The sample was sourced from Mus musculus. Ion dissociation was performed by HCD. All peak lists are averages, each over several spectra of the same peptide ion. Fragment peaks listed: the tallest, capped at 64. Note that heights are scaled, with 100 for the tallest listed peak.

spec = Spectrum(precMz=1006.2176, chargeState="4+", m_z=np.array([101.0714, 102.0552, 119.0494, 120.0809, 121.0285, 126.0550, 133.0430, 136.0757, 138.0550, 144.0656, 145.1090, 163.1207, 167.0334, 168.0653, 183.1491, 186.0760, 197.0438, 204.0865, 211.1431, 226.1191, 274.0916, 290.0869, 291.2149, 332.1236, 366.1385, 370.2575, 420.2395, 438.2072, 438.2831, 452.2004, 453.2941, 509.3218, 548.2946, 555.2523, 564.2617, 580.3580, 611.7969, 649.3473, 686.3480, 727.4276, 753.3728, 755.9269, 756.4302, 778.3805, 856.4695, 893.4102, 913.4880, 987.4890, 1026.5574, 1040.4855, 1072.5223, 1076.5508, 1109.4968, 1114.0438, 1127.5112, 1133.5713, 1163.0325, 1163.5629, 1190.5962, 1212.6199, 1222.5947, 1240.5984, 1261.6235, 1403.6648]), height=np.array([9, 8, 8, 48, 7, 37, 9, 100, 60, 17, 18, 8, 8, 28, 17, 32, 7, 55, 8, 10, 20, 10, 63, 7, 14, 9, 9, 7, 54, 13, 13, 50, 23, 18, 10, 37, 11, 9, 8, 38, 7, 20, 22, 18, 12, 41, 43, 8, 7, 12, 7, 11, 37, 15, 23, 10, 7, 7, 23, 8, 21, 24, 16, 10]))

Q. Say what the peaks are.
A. y1+ 291.2149 | y2+ 438.2831 | y3+ 509.3218 | y4+ 580.3580 | y5+ 727.4276 | y6+ 856.4695 | y7+ 913.4880 | y8+ 1076.5508 | y9+ 1133.5713 | y10+ 1190.5962 | y11+ 1261.6235 | b3+ 420.2395 | b4+ 548.2946 | b5+ 649.3473 | b6+ 778.3805 | b7+ 893.4102 | b8+ 1040.4855 | b9+ 1127.5112 | b10+ 1240.5984 | b11+ 1403.6648 | y12-H2O++ 686.3480 | y17-H3PO4++ 1026.5574 | b9-H2O+ 1109.4968 | b10-H2O+ 1222.5947 | b17-H3PO4++ 1072.5223 | b18-H3PO4++ 1163.0325 | internal PI-CO 183.1491 | internal PI 211.1431 | internal PK(itraq4) 370.2575 | imm. Q 101.0714 | imm. E 102.0552 | imm. F 120.0809 | imm. C(cam) 133.0430 | imm. Y 136.0757 | tag ion 145.1090

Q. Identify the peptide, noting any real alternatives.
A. (itraq4)-AGFQTEDFSLYAC(cam)AS(ph)PK(itraq4)T(ph)PIQAGGYGEFAAFK(itraq4)
Reliability: probable, 95%

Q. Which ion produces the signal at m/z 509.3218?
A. The ion y3+ accounts for m/z 509.3218: the last 3 residues (AFK), charge 1+.

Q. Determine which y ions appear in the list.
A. y1, y2, y3, y4, y5, y6, y7, y8, y9, y10 and y11.

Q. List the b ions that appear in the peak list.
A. b3, b4, b5, b6, b7, b8, b9, b10 and b11.